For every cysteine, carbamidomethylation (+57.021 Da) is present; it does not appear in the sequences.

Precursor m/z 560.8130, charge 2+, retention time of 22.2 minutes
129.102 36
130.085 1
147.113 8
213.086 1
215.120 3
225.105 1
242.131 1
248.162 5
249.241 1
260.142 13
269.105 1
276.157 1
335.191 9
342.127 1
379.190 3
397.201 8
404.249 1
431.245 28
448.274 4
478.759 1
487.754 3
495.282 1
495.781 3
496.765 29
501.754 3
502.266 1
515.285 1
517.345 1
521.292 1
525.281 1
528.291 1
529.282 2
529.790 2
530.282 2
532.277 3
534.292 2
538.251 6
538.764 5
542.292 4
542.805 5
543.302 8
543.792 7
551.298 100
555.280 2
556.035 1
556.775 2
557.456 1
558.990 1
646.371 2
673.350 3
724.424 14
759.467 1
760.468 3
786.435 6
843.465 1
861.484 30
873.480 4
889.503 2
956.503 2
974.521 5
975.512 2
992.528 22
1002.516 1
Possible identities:
- KMHYLLSTK [99%]
Formula: C51H85N13O13S
Mass error: +0.4 ppm
Cleavages seen: 7 of 8
Observed mass: 1119.611 Da
Interpreted peaks:
129.102 36 y1-H2O
130.085 1 y1-NH3
147.113 8 y1
213.086 1 ?
215.120 3 ?
225.105 1 ?
242.131 1 b2-H2O
248.162 5 y2
249.241 1 ?
260.142 13 b2
269.105 1 int(MH)
276.157 1 ?
335.191 9 y3
342.127 1 ?
379.190 3 b3-H2O
397.201 8 b3
404.249 1 ?
431.245 28 y7(2+)
448.274 4 y4
478.759 1 b8-H2O(2+)
487.754 3 b8(2+)
495.282 1 ?
495.781 3 ?
496.765 29 y8(2+)
501.754 3 ?
502.266 1 ?
515.285 1 ?
517.345 1 ?
521.292 1 ?
525.281 1 ?
528.291 1 ?
529.282 2 ?
529.790 2 ?
530.282 2 ?
532.277 3 ?
534.292 2 ?
538.251 6 ?
538.764 5 ?
542.292 4 ?
542.805 5 ?
543.302 8 ?
543.792 7 ?
551.298 100 ?
555.280 2 ?
556.035 1 ?
556.775 2 ?
557.456 1 ?
558.990 1 ?
646.371 2 ?
673.350 3 b5
724.424 14 y6
759.467 1 ?
760.468 3 ?
786.435 6 b6
843.465 1 y7-H2O
861.484 30 y7
873.480 4 ?
889.503 2 ?
956.503 2 b8-H2O
974.521 5 b8
975.512 2 ?
992.528 22 y8
1002.516 1 ?

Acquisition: Recorded for this sample: run type: standard. Precursors were fragmented using HCD. The peptides are synthetic standards.